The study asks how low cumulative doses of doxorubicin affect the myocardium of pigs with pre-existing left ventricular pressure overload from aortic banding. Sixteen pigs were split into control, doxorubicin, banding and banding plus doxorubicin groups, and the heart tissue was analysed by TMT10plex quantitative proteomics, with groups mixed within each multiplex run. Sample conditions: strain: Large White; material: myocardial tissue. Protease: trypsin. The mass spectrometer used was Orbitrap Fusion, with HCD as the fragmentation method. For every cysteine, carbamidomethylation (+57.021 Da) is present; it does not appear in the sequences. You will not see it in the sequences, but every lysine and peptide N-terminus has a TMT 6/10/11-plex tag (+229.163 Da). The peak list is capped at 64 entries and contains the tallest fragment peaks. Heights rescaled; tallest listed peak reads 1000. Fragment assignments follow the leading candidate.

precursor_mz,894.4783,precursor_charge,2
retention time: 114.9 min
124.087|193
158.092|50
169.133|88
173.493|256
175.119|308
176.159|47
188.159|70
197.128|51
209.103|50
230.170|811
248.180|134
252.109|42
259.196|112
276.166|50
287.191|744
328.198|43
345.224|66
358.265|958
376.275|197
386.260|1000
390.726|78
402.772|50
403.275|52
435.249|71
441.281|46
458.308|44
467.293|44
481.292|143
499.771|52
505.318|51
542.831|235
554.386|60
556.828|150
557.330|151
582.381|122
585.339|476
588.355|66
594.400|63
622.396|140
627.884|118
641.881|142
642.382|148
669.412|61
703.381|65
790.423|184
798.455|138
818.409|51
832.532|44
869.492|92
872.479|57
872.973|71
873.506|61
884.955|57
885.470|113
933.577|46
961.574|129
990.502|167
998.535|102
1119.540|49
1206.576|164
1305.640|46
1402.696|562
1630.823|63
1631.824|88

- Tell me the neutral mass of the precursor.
  First m/z − 1.00728, then × 2: 1786.942 Da.

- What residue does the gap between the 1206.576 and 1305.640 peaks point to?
  The gap comes to 99.064. The residue that fits is valine (V), residue mass 99.068.

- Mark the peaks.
  * 158.09 = y1-NH3
* 169.13 = int. VP-CO
* 175.12 = y1
* 197.13 = int. VP
* 230.17 = cleaved tag
* 259.20 = a1
* 287.19 = b1
* 328.20 = y3-NH3
* 345.22 = y3
* 358.27 = a2
* 386.26 = b2
* 441.28 = y4-NH3
* 458.31 = y4
* 554.39 = a4
* 582.38 = b4
* 669.41 = b5
* 790.42 = y7
* 798.46 = b6
* 869.49 = b7
* 885.47 = precursor-H2O^2+
* 990.50 = y9
* 998.54 = b8
* 1119.54 = y10
* 1206.58 = y11
* 1305.64 = y12
* 1402.70 = y13

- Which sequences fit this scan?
  GVPVSEAECTALGLR
Reliability: 0.99

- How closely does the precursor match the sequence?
  The deviation from the calculated m/z of 894.4798 is -1.7 ppm.

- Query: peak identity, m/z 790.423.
  What appears at m/z 790.423 is y7, namely the last 7 residues (CTALGLR), charge 1+.

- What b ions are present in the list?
  b1, b2, b4, b5, b6, b7 and b8.